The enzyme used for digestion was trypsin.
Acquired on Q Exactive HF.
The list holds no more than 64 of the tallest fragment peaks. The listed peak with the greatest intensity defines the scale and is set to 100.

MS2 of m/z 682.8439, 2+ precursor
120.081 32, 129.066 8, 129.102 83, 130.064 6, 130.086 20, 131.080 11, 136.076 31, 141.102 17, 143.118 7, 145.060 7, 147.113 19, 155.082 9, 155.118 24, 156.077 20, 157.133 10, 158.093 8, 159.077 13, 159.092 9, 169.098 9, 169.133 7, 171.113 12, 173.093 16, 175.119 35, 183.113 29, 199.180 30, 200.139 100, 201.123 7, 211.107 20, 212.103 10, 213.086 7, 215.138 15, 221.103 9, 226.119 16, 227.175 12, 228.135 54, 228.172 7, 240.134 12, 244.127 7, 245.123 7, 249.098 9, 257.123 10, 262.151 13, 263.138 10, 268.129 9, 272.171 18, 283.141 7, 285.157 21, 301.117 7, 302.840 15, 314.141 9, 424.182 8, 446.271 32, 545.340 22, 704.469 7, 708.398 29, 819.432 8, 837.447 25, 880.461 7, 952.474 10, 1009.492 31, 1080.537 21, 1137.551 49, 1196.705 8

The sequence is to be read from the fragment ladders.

The precursor is at m/z 682.8439, its charge is 2+, and its neutral mass is 1363.673 Da.

y series, C-terminal end first, starting from the mass of water plus a proton (19.018):
y1 175.119: +156.101 = R
y2 262.151: +87.032 = S
y4 446.271: +184.120 = a gap that fits A + L/I (order open)
y5 545.340: +99.069 = V
y6 708.398: +163.058 = Y
y7 837.447: +129.049 = E
y8 952.474: +115.027 = D
y9 1009.492: +57.018 = G
y10 1080.537: +71.045 = A
y11 1137.551: +57.014 = G
Spacing between the final y ion and MH+: 227.13 = a gap that fits A + R, or L/I + N, or Q + V (order open)

b-ion ladder, read starting at the N-terminus, from a single proton (1.007):
b2 228.135: +227.128 = a gap that fits A + R, or L/I + N, or Q + V (order open)
b3 285.157: +57.022 = G

Partial sequence: [227.128]GAGDEYV[184.120]SR.

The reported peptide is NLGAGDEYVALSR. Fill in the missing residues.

227.128: NL, 227.127 by calculation
184.120: AL, 184.121 by calculation
Whole peptide: calculated 1363.673 Da, measured 1363.673.

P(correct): 99%
Fragment annotation: a(2)+ 200.139; b(2)+ 228.135; y(11)+ 1137.551; y(1)+ 175.119; y(4)+ 446.271; y(9)+ 1009.492; imm(Y) 136.076; internal LS-H2O 183.113; y(6)+ 708.398; y(7)+ 837.447; y(5)+ 545.340; y(10)+ 1080.537; b(3)+ 285.157; b(2)-NH3+ 211.107; y(2)+ 262.151; internal LG 171.113; internal YV 263.138; y(8)+ 952.474; b(3)-NH3+ 268.129; y(1)-NH3+ 158.093; internal GA 129.066; y(7)-H2O+ 819.432; y(2)-NH3+ 245.123; internal LS 201.123; internal GAGD 301.117; internal LG-CO 143.118